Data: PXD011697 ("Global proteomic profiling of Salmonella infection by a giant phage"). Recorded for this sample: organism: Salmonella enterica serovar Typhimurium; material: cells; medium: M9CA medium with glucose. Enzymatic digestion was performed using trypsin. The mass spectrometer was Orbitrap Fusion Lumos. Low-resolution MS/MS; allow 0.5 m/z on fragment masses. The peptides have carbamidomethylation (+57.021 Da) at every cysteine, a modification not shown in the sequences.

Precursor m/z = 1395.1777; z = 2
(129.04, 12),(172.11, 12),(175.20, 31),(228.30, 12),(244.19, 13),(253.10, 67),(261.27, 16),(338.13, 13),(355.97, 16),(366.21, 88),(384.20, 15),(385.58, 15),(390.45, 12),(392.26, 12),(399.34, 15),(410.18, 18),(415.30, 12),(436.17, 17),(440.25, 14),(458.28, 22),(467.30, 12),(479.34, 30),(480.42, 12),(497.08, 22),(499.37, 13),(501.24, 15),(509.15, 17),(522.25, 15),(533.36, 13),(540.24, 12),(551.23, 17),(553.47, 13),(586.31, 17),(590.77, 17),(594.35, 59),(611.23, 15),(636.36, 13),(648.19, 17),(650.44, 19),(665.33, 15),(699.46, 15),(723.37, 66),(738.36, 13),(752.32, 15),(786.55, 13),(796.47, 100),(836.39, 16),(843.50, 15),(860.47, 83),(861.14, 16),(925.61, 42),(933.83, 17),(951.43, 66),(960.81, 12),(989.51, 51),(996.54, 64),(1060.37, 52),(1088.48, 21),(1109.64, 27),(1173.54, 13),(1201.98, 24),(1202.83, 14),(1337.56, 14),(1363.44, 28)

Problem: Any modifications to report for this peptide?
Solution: Yes, it carries oxidation on M22.

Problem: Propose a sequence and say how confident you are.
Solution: DHLLDELDHNWEVLAEPIQTVM(+15.99)R [near certain, 99%]

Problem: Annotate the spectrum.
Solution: 175.20 y1 | 253.10 b2 | 338.13 a3 | 366.21 b3 | 479.34 b4 | 480.42 b4 iso1 | 522.25 y4 | 594.35 b5 | 650.44 y5 | 723.37 b6 | 836.39 b7 | 843.50 y7-NH3 | 860.47 y7 | 951.43 b8 | 989.51 y8 | 1088.48 b9 | 1173.54 y10